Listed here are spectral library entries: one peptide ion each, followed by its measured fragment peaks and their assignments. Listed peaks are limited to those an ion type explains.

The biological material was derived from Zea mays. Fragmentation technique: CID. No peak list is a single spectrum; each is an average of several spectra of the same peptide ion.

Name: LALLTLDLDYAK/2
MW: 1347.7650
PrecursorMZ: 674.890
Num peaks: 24
185.12 53 b2
298.21 230 b3
344.14 30 internal-DLD
381.21 104 y3
392.18 26 internal-LDY
399.25 32 internal-ALLT
457.22 37 internal-LDLD
479.21 21 y4-NH3
494.32 50 b5-H2O
496.23 85 y4
512.34 49 b5
573.81 77 y10-H2O 2+
609.32 166 y5
665.88 36 p-H2O 2+
706.34 29 y6-H2O
724.34 377 y6
740.44 32 b7
837.42 486 y7
920.46 28 y8-H2O
938.47 999 y8
1033.54 43 y9-H2O
1051.55 466 y9
1164.64 175 y10
1235.68 69 y11
Confidence in the match: 0.99

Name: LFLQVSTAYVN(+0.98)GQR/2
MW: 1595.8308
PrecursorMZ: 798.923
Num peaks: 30
233.16 92 a2
242.14 93 internal-LQ
261.15 193 b2
341.21 84 internal-LQV
360.19 106 y3
374.24 150 b3
389.21 103 internal-FLQ
474.30 67 a4
475.22 264 y4
488.28 103 internal-FLQV
502.29 321 b4
573.37 116 a5
574.29 201 y5
601.36 273 b5
603.29 92 y11-H2O 2+
612.29 65 y11 2+
660.32 56 y12-NH3 2+
668.84 112 y12 2+
670.38 36 b6-H2O
688.39 71 b6
737.35 397 y6
771.43 48 b7-H2O
808.38 357 y7
860.47 64 b8
909.43 359 y8
996.46 999 y9
1095.53 482 y10
1206.55 42 y11-NH3
1223.59 214 y11
1336.68 69 y12
Confidence in the match: 0.98

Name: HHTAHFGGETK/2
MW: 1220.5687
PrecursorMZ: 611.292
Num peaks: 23
248.16 59 y2
275.12 369 b2
434.21 55 y4
447.20 204 b4
487.70 61 b9 2+
491.23 53 y5
533.74 44 y10-H2O 2+
538.22 73 b10 2+
542.76 999 y10 2+
584.26 65 b5
602.28 784 p-H2O 2+
602.77 216 p-NH3 2+
638.31 305 y6
775.36 319 y7
788.35 161 b7
827.37 52 b8-H2O
846.39 108 y8
929.43 95 y9-H2O
930.43 106 y9-NH3
947.45 883 y9
974.41 287 b9
1084.51 68 y10
1085.51 84 y10 13C
Confidence in the match: 0.99